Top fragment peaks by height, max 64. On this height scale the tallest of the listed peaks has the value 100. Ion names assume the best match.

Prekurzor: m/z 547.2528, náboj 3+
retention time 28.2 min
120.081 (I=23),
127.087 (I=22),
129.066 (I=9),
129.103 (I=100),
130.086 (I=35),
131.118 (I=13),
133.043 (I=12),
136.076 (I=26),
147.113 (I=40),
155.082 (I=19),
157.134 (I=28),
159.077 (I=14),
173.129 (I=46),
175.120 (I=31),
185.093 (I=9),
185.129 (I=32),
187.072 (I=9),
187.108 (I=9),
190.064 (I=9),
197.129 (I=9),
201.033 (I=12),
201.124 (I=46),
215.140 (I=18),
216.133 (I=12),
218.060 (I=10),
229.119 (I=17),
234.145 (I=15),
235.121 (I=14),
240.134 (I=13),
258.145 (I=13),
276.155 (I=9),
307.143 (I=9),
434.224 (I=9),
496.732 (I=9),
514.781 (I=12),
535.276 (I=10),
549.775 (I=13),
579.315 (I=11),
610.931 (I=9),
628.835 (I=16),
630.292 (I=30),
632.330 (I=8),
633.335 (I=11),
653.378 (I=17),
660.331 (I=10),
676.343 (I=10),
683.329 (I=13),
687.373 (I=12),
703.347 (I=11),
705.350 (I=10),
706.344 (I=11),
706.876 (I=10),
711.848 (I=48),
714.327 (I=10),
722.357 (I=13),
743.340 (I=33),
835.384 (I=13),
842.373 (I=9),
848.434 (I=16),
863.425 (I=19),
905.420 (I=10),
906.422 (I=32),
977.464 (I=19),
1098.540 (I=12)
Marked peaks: 120.081 Imm-F, 129.103 y1-H2O, 130.086 y1-NH3, 133.043 Imm-C(cam), 147.113 y1, 190.064 a2, 218.060 b2, 258.145 y2-H2O, 276.155 y2, 307.143 b6-H2O++, 434.224 y4, 660.331 y6, 683.329 y12++, 711.848 y13++
Assignment: GC(cam)GTVRFDSPESAEK (prob. 0.90)
PTMs: carbamidomethylation on C2; Chemical formula: C67H106N20O26S; Theoretical neutral mass: 1638.7308 Da; Error: +3.5 ppm; Share of listed intensity explained: 29%; Backbone bonds with an ion: 6 of 14; From protein: Myelin expression factor 2 (MYEF2, Q9P2K5); Measured neutral mass: 1638.737 Da; Order not shown by the fragments: G1-C2, T4-S9, P10-E11, S12-A13

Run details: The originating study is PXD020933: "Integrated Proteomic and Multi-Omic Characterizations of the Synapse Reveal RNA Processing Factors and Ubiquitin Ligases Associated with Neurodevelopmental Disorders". Species in the dataset: Homo sapiens and Mus musculus. Sample conditions: strain: hiPSC-derived induced neurons; material: induced neurons; time: 3 weeks; extract: postsynaptic density fraction. Cleaved with trypsin. Mass spectrometer Q Exactive, fragmentation HCD.